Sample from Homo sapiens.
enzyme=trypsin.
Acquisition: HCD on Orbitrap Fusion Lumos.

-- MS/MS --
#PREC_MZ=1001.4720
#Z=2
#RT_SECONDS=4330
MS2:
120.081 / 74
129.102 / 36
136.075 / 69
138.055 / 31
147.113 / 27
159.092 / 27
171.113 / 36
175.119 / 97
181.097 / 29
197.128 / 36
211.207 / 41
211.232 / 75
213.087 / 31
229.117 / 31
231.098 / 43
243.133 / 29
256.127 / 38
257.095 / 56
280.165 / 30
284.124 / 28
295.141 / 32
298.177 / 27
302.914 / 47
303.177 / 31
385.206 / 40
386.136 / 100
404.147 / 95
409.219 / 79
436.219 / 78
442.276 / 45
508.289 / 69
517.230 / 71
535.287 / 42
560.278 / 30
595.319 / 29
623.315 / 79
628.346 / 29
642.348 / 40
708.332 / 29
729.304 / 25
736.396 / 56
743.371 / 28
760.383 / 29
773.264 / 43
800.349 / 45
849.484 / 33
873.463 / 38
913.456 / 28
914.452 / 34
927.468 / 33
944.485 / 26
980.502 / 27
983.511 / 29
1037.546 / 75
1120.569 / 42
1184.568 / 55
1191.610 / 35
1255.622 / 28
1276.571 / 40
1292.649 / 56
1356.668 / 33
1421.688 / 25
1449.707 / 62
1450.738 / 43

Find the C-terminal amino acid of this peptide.
The residue is arginine (R).

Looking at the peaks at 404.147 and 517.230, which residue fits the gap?
Delta = 113.083; match: leucine or isoleucine (L/I) (residue mass 113.084).

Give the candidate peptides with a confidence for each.
[Acetyl]-MTELETAM[Oxidation]GMIIDVFSR
Confidence: 0.95
Also possible: none in contention

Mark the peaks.
b3-H2O+ (386.136) | y1+ (175.119) | b3+ (404.147) | y5+ (623.315) | y3+ (409.219) | y9+ (1037.546) | imm(F) (120.081) | b4+ (517.230) | y4+ (508.289) | b2-H2O+ (257.095) | y6+ (736.396) | y10+ (1184.568) | b7-H2O+ (800.349) | y7+ (849.484) | y12+ (1356.668) | y13++ (743.371) | y11+ (1255.622) | b6-H2O+ (729.304)